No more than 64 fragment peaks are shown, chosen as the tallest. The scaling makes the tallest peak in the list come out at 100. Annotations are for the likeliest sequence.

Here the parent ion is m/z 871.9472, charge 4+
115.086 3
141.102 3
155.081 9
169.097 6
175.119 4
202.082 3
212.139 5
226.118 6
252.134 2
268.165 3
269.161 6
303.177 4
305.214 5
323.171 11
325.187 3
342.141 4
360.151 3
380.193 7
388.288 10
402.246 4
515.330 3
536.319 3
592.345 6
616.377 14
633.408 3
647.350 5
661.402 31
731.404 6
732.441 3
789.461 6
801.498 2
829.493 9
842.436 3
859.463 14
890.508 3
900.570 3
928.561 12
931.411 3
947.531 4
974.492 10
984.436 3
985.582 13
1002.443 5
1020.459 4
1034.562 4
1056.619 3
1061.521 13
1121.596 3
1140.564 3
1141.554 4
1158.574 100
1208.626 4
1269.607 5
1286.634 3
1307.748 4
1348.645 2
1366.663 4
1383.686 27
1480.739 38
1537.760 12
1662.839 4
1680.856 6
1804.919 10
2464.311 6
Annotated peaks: y1 +R 175.119, y2 +Q 303.177, y3 +V 402.246, y4 +L 515.330, y5 +T 616.377, y6 +D 731.404, y7 +Q 859.463, y8 +D 974.492, y9 +S 1061.521, y10 +P 1158.574, y11 +Q 1286.634, y12 +P 1383.686, y13 +P 1480.739, y14 +G 1537.760, y17 +PAV 1804.919, b12 1020.459, b15 +PMK(tmtpro) 1680.856, y7-NH3 842.436, y10-H2O 1140.564, y10-NH3 1141.554, y11-NH3 1269.607, y12-NH3 1366.663, b11-H2O 931.411, b12-H2O 1002.443, b15-H2O 1662.839, internal AP-CO 141.102, internal GP 155.081, internal AP 169.097, internal SN 202.082, internal PQ 226.118, internal GPP 252.134, internal PAV 268.165, internal PPQ 323.171, internal PAVG 325.187, internal SNSA 360.151, internal GPPQ 380.193, internal PMK(tmtpro) 661.402, internal APMK(tmtpro) 732.441, internal PMK(tmtpro)PA 829.493, internal PMK(tmtpro)PAV 928.561, whole tag 305.214
Top candidate: ISNSASSSGTGAPMK(tmtpro)PAVGPPQPSDQDTLVQR, probability 99%
Modifications: a TMTpro tag on K15
Mass error: +0.2 ppm
Intensity explained: 80%
Bond coverage: 16 of 31
Protein: PDZ and LIM domain protein 5 (Pdlim5, Q62920)
Precursor neutral mass: 3483.760 Da

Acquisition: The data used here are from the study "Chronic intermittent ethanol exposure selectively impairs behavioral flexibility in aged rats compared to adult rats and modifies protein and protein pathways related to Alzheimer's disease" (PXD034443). This one is from Rattus norvegicus. The sample: material: hippocampus; time: young adult (8 weeks old at start); tmt mix: ethanol gavage and water gavage rats; fraction: 19. Proteolytic enzyme: trypsin. Source instrument: Q Exactive HF.